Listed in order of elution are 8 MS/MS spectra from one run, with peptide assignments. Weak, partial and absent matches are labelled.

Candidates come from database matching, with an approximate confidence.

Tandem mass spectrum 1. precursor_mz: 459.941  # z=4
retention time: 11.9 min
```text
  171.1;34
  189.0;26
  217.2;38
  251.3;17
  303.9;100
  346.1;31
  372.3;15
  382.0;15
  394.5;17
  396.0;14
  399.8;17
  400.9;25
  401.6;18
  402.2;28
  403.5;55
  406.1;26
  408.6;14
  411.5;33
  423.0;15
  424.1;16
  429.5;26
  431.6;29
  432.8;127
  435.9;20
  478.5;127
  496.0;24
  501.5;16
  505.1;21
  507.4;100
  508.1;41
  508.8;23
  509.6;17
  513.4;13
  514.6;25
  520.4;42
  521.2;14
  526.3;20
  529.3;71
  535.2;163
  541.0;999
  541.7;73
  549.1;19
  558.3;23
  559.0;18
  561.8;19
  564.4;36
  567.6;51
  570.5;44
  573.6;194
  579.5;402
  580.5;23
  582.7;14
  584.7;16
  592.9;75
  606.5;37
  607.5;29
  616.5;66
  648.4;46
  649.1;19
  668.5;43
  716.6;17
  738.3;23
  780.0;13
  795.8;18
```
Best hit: TDTSHH[Carbamidomethyl]DQDHPTFNK
Estimated confidence: 0.30
Close rivals: TDTSHHDQDH[Carbamidomethyl]PTFNK, 0.15; TDTSHHD[Carbamidomethyl]QDHPTFNK, 0.10; TDTSHHDQD[Carbamidomethyl]HPTFNK, 0.05
The doubt is over which residue is modified.
Explained peaks, taking the likeliest candidate:
m/z 606.5: y5
m/z 303.9: y5^2
m/z 648.4: y10^2
m/z 432.8: y10^3
m/z 478.5: y11^3
m/z 507.4: y12^3
m/z 541.0: y13^3
m/z 579.5: y14^3
m/z 217.2: b2
m/z 616.5: b10^2
m/z 535.2: y13-H2O^3
m/z 573.6: y14-H2O^3

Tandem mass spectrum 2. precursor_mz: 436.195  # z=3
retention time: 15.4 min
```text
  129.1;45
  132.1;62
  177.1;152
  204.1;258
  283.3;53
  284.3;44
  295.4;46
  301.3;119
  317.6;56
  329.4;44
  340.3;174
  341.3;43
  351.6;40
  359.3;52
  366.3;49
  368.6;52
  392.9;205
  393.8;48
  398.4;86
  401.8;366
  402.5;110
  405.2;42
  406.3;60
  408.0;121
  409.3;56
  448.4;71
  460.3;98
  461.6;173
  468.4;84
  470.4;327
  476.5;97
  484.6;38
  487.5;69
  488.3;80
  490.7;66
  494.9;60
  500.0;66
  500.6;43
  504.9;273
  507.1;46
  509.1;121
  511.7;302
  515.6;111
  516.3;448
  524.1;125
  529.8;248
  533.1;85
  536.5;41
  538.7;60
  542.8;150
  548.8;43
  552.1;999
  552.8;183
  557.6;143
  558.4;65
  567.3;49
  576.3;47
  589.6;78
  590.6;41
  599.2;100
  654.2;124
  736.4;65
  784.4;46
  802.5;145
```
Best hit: [Carbamidomethyl]-FYHPEKEDGK
Estimated confidence: 0.50
Close rivals: FYH[Carbamidomethyl]PEKEDGK, 0.15
The doubt is over which residue is modified.
Explained peaks, taking the likeliest candidate:
m/z 204.1: y2
m/z 448.4: y4
m/z 576.3: y5
m/z 802.5: y7
m/z 401.8: y7^2
m/z 470.4: y8^2
m/z 366.3: b5^2
m/z 494.9: b7^2
m/z 129.1: y1-H2O
m/z 392.9: y7-H2O^2
m/z 177.1: a1
m/z 552.1: y9^2 or b8^2

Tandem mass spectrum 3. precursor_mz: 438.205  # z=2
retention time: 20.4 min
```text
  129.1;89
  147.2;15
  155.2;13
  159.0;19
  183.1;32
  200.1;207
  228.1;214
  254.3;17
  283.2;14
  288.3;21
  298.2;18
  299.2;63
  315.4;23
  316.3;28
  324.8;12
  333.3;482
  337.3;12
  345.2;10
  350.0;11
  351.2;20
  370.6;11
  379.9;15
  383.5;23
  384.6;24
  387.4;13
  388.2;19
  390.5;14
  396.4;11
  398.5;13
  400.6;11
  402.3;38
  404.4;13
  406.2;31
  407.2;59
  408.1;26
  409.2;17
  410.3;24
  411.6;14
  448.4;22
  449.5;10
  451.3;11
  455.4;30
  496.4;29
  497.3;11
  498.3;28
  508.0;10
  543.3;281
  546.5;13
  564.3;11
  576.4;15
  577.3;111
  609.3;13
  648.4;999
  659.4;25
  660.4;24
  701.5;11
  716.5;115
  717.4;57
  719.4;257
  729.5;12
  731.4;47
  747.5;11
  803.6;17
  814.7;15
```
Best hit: no confident match

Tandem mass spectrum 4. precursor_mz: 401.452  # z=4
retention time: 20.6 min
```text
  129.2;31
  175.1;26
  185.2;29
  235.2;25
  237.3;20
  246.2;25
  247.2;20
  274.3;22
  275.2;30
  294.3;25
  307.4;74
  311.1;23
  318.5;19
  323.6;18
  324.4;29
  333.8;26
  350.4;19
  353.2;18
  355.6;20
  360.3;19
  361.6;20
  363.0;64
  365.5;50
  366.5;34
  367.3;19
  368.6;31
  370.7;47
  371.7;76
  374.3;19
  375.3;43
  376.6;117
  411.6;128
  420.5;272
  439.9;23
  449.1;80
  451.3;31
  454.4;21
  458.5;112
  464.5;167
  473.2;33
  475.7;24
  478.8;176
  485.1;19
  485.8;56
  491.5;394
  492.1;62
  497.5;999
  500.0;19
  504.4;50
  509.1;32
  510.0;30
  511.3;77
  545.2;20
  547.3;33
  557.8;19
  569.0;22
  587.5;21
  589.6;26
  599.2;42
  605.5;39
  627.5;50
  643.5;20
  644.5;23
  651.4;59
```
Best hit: LVHVE[Carbamidomethyl]EPHTETVR
Estimated confidence: 0.40
Close rivals: LVHVEE[Carbamidomethyl]PHTETVR, 0.15; [Carbamidomethyl]-LVHVEEPHTETVR, 0.10
The doubt is over which residue is modified.
Explained peaks, taking the likeliest candidate:
m/z 175.1: y1
m/z 274.3: y2
m/z 375.3: y3
m/z 504.4: y4
m/z 605.5: y5
m/z 420.5: y7^2
m/z 464.5: y11^3
m/z 497.5: y12^3
m/z 411.6: y7-H2O^2
m/z 458.5: y11-H2O^3

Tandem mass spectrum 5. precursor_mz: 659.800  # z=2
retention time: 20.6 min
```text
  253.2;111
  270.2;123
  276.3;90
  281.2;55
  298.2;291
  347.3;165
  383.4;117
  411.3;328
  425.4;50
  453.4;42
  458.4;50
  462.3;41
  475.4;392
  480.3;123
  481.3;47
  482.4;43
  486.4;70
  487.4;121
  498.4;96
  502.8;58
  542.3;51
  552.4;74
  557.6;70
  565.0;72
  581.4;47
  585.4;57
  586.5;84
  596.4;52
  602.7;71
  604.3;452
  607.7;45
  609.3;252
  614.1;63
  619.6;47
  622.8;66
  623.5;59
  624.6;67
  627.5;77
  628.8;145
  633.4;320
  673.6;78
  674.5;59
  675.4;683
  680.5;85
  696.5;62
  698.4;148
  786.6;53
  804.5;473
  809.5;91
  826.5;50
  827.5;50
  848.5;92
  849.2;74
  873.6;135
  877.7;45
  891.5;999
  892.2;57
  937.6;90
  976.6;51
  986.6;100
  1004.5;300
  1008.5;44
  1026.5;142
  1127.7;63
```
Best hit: QE[Carbamidomethyl]LSEAEQATR
Estimated confidence: 0.65
Close rivals: [Carbamidomethyl]-QELSEAEQATR, 0.10
The doubt is over which residue is modified.
Explained peaks, taking the likeliest candidate:
m/z 276.3: y2
m/z 347.3: y3
m/z 475.4: y4
m/z 604.3: y5
m/z 675.4: y6
m/z 804.5: y7
m/z 891.5: y8
m/z 1004.5: y9
m/z 786.6: y7-H2O
m/z 873.6: y8-H2O
m/z 986.6: y9-H2O
m/z 298.2: b2-NH3
m/z 411.3: b3-NH3
m/z 498.4: b4-NH3
m/z 698.4: b6-NH3
m/z 826.5: b7-H2O
m/z 1026.5: b9-NH3
m/z 1127.7: b10-NH3
m/z 487.4: a4

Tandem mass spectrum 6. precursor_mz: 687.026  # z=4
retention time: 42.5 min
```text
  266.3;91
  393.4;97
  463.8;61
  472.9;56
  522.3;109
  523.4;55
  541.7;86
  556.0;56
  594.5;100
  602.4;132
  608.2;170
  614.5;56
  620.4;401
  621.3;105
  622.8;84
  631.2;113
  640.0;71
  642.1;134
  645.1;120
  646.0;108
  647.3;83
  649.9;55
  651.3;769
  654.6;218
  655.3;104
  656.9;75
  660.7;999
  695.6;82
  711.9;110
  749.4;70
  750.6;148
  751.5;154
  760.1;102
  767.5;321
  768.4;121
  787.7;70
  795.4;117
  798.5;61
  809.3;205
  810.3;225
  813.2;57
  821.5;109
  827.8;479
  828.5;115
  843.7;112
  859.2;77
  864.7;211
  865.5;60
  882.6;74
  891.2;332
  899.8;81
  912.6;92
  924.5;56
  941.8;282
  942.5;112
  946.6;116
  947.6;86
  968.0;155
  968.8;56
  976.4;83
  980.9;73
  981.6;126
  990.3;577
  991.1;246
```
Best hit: HQPQEFPTYVEPTNDEIC[Carbamidomethyl]EAFR with a calcium ion in place of two protons (+37.947 Da); the site is not settled
Estimated confidence: 0.90
Close rivals: -
Explained peaks:
m/z 393.4: y3
m/z 522.3: y4
m/z 795.4: y6
m/z 924.5: y7
m/z 695.6: y11^2
m/z 760.1: y12^2
m/z 809.3: y13^2
m/z 891.2: y14^2
m/z 941.8: y15^2
m/z 990.3: y16^2
m/z 266.3: b2
m/z 620.4: b5
m/z 767.5: b6
m/z 614.5: b10^2
m/z 976.4: b16^2
m/z 602.4: b5-H2O
m/z 749.4: b6-H2O
m/z 621.3: b5 13C
m/z 768.4: b6 13C

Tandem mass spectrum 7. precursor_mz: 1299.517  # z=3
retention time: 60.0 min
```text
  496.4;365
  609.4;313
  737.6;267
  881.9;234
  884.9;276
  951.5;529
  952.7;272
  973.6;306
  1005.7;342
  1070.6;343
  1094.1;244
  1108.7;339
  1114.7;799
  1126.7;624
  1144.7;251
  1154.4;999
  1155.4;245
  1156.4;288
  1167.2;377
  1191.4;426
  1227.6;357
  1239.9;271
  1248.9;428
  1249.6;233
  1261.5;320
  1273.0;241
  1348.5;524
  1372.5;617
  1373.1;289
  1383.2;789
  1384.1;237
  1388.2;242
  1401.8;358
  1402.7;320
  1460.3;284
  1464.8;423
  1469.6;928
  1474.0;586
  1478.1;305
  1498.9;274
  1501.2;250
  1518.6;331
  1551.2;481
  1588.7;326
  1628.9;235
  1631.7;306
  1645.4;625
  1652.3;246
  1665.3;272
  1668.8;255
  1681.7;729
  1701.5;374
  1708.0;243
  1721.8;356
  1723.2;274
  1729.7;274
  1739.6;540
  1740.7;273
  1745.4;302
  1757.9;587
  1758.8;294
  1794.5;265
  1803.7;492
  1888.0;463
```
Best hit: YQEDTC[Carbamidomethyl]YGDAGSAFAVHDLEEDTWYATGILSFDK plus a sodium ion in place of a proton (+21.982 Da), site not determined
Estimated confidence: 0.40
Close rivals: -
Explained peaks:
m/z 496.4: y4
m/z 609.4: y5
m/z 951.5: y9
m/z 1114.7: y10
m/z 1401.8: y12
m/z 1888.0: y16
m/z 1070.6: y18^2
m/z 1372.5: y25^2
m/z 1469.6: y27^2
m/z 1681.7: y30^2
m/z 1803.7: y32^2
m/z 1154.4: b9
m/z 1005.7: b18^2
m/z 1126.7: b20^2
m/z 1191.4: b21^2
m/z 1248.9: b22^2
m/z 1474.0: b25^2
m/z 1701.5: b30^2
m/z 1498.9: y13-H2O
m/z 1628.9: y14-NH3
m/z 1460.3: y27-H2O^2
m/z 1794.5: y32-H2O^2
m/z 1729.7: a16 or y31-H2O^2
m/z 1757.9: b16 or y15-NH3
m/z 952.7: y9 13C
m/z 1155.4: b9 13C
m/z 1402.7: y12 13C

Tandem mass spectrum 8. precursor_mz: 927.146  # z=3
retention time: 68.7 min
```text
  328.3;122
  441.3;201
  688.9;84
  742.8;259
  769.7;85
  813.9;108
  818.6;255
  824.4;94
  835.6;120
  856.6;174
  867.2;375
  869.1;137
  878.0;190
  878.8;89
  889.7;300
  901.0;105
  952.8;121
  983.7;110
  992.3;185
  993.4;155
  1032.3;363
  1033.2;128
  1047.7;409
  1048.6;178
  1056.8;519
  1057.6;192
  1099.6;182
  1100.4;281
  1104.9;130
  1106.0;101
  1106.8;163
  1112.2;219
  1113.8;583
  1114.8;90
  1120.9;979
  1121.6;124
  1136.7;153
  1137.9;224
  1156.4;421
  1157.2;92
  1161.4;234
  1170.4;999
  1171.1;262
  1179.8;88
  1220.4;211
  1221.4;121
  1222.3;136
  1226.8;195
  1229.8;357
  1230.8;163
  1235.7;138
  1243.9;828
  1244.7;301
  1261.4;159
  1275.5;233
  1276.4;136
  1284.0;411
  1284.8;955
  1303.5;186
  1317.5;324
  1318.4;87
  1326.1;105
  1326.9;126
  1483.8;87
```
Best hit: IVDLVKELDRDTVFALVNYIFFK with a sodium ion in place of a proton (+21.982 Da) (unlocalised)
Estimated confidence: 0.90
Close rivals: -
Protein: Alpha-1-antitrypsin (SERPINA1, P01009)
Residues: 193-215
Explained peaks:
m/z 867.2: y14^2
m/z 992.3: y16^2
m/z 1056.8: y17^2
m/z 1120.9: y18^2
m/z 1226.8: y20^2
m/z 1284.0: y21^2
m/z 856.6: y21^3
m/z 889.7: y22^3
m/z 328.3: b3
m/z 1047.7: b9
m/z 869.1: b15^2
m/z 1032.3: b18^2
m/z 1113.8: b19^2
m/z 1243.9: b21^2
m/z 1317.5: b22^2
m/z 1104.9: b19-H2O^2
m/z 441.3: y3 or b4
m/z 1170.4: y19^2 or b20^2
m/z 1048.6: b9 13C

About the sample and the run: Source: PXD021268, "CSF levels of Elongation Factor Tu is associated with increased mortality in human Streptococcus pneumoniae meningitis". The sample comes from Homo sapiens. The sample: material: cerebrospinal fluid; clinical group: pneumococcal meningitis; time: hospital admission, before antibiotics. Protein cleavage by trypsin. How were the spectra acquired? On LTQ Orbitrap, using CID. Fragment masses are of low resolution, good to about 0.5 m/z.